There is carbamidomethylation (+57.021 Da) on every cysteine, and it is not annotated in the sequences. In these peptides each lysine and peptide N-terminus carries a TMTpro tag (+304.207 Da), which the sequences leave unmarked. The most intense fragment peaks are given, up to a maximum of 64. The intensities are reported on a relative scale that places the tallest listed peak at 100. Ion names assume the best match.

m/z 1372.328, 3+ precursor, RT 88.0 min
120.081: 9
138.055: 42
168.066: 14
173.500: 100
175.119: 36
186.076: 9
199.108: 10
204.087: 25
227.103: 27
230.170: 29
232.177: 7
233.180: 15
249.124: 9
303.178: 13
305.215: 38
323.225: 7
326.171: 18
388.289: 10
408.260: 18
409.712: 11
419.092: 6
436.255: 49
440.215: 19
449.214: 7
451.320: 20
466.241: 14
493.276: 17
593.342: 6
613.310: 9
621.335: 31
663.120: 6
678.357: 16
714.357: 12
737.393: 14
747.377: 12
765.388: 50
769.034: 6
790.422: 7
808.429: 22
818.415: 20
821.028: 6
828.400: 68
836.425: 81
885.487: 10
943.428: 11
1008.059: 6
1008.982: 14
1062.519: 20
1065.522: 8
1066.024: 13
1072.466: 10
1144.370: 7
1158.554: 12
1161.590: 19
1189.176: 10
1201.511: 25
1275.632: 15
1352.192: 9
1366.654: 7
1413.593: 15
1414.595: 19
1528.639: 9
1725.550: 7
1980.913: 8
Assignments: 175.119: y1 +R | 303.178: y2 +Q | 466.241: y3 +Y | 613.310: y4 +F | 714.357: y5 +T | 828.400: y6 +N | 943.428: y7 +D | 1072.466: y8 +E | 1201.511: y9 +E | 1413.593: y11 +PD | 1008.982: y14²⁺ +GKN | 1065.522: y15²⁺ +I | 1158.554: y17²⁺ +GE | 436.255: b1 +M | 493.276: b2 +G | 621.335: b3 +Q | 678.357: b4 +G | 765.388: b5 +S | 836.425: b6 +A | 1062.519: b8 +PE | 1161.590: b9 +V | 1275.632: b10 +N | 449.214: y3-NH3 | 747.377: b5-H2O | 818.415: b6-H2O | 408.260: a1 | 593.342: a3 | 737.393: a5 | 808.429: a6 | 1366.654: precursor-NH3³⁺ | 199.108: int. PE-CO | 227.103: int. PE | 249.124: int. FT | 326.171: int. PEV | 440.215: int. PEVN | 120.081: immonium F | 305.215: whole tag | 1066.024: y15²⁺+i | 1414.595: y11+i
Ranked matches: {"MGQGSAPEVNFTFEGEIGKNPDEEDNTFYQR": 0.99}
Share of listed intensity explained: 68%
Bonds covered: 22 of 30
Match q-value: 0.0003
Organism: Rattus norvegicus
Observed mass: 4113.962 Da
Order taken from the database: P7-E8, F11-E14, G15-E16, G18-N20, P21-D22

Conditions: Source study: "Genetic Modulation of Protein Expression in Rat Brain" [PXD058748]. The sample analysed here came from Rattus norvegicus. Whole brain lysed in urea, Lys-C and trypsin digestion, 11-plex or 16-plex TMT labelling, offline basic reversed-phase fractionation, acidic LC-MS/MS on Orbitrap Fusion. Experimental condition: material: whole brain. Proteins were cut into peptides with trypsin. Spectra were acquired by HCD fragmentation; the instrument was Orbitrap Fusion.